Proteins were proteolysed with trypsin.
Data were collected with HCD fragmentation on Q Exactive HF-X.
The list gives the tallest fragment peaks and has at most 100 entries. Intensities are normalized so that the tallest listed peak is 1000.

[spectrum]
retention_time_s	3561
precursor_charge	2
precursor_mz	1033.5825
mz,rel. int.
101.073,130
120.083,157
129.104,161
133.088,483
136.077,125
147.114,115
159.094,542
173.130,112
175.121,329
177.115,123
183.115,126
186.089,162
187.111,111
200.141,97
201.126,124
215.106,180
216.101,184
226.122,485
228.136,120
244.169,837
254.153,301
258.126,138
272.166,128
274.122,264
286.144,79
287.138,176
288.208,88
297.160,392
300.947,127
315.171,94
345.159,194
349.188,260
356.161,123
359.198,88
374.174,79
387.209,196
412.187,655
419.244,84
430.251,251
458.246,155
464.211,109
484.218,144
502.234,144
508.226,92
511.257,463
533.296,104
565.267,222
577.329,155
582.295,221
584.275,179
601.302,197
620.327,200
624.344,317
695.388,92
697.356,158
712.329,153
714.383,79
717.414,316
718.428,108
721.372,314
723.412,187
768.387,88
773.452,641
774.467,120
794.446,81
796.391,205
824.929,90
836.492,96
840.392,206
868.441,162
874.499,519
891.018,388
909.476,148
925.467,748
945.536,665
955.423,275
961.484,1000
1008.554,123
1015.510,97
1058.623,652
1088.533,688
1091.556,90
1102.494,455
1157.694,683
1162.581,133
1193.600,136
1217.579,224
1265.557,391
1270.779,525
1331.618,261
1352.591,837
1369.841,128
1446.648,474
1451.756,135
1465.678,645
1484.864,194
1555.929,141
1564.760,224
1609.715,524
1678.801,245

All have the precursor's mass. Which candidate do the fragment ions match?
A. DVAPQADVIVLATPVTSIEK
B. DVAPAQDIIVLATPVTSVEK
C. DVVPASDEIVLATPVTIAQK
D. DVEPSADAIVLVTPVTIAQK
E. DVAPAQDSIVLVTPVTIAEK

A
Ion types: b and y; matched: 18 for A, 7 for B, 2 for C, 2 for D and 7 for E.

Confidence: very strong, 99%
What each peak is:
Imm-Q: 101.07
y1-H2O: 129.10
y1: 147.11
a2: 187.11
b2: 215.11
b3: 286.14
internal APQ: 297.16
internal PQAD: 412.19
b5: 511.26
b6-NH3: 565.27
y5: 577.33
b6: 582.30
internal PQADVI: 624.34
y7: 773.45
b8: 796.39
y8: 874.50
y17^2+: 891.02
b9: 909.48
y9: 945.54
b10: 1008.55
y10: 1058.62
y11: 1157.69
y12: 1270.78
y13: 1369.84
y14: 1484.86
y15: 1555.93
Probably mixed in: ISAWYDNEYGFTSNMIR, charge 2, m/z 1033.98; its peaks: y1 175.12, b2 201.13, b3 272.17, y2 288.21, b4 458.25, y4 533.30, y5 620.33, y6 721.37, y7 868.44, y8 925.47, y9 1088.53, y10 1217.58, y11 1331.62, y12 1446.65, y13 1609.72